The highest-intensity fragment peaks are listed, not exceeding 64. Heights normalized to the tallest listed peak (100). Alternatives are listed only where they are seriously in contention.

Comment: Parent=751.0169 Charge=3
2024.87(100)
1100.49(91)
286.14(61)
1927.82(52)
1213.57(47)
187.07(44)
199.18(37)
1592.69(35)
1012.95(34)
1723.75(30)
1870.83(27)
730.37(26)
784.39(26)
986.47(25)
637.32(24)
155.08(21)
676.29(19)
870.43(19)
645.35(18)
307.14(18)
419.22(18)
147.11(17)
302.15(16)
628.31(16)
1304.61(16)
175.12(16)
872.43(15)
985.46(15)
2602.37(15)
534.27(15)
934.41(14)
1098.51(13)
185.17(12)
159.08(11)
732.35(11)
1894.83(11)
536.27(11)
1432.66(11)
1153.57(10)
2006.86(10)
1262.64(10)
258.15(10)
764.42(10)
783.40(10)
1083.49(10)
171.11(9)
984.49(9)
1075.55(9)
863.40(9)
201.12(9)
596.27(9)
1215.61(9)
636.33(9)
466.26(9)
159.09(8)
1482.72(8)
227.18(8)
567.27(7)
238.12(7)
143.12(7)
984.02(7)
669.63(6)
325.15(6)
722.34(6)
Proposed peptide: IIPGFMC[Carbamidomethyl]QGGDFTRHN[Deamidated]GTGGK, probability 0.90
PTMs: carbamidomethylation on C7 and deamidation on N16; Error: -0.9 ppm; Organism: Homo sapiens; Precursor neutral mass: 2250.029 Da; Residues whose order the peaks leave open: G9-D11, F12-N16, G17-G20
Annotated peaks: 147.11 [y1], 199.18 [a2], 227.18 [b2], 302.15 [int. PGF], 419.22 [y5], 986.47 [b9-18], 1012.95 [y19^2+], 1075.55 [y10], 1304.61 [y13], 1432.66 [y14], 1592.69 [y15], 1723.75 [y16], 1870.83 [y17], 1927.82 [y18], 2006.86 [y19-18], 2024.87 [y19]

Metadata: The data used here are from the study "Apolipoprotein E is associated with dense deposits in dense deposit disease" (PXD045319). The sample comes from Homo sapiens. The sample: material: laser-microdissected glomeruli (FFPE kidney biopsy); clinical group: C3 glomerulonephritis. enzyme=trypsin.